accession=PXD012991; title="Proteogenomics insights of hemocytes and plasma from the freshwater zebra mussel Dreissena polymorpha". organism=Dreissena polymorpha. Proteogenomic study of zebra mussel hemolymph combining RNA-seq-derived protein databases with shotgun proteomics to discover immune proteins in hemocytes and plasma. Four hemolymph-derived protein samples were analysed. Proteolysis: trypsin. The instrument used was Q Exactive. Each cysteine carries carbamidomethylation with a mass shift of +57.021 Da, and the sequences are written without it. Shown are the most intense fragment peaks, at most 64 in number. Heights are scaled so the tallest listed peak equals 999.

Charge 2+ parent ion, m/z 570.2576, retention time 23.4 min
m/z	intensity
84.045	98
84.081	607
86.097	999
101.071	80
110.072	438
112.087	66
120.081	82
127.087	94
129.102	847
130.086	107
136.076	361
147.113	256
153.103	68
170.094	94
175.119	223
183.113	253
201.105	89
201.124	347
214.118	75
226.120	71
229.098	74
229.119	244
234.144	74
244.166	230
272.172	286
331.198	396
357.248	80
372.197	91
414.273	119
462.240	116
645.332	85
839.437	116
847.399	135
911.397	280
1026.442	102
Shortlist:
1) LDSTNM[Oxidation]MPSK, probability 0.95
Theoretical neutral mass: 1138.4998 Da | Cleavages seen: 5 of 9 | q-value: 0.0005 | Stretches of unproven order: L1-D2, S3-M6
Peak annotations: y1 147.113, y2 234.144, y3 331.198, y4 462.240, y8 911.397, b2 229.119, y1-H2O 129.102, y1-NH3 130.086, y8-CH4SO 847.399, a2 201.124, immonium K-NH3 84.081, immonium L/I 86.097